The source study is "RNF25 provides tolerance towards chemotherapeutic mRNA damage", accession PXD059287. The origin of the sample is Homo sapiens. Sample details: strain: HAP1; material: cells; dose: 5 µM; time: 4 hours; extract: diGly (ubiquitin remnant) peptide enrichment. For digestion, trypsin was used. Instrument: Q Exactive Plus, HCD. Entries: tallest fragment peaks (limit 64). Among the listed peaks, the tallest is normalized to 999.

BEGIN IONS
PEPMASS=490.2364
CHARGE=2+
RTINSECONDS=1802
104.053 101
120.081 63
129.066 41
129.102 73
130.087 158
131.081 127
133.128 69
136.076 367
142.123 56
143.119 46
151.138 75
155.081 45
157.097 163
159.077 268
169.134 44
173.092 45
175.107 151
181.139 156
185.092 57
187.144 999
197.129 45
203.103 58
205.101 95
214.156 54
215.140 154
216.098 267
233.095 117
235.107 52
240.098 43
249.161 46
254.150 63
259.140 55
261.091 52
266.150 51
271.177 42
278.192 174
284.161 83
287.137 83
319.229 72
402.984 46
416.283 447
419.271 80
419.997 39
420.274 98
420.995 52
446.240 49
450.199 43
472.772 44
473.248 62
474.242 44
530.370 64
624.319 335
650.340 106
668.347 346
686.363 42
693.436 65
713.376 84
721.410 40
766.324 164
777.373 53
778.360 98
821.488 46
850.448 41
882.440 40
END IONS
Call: not identified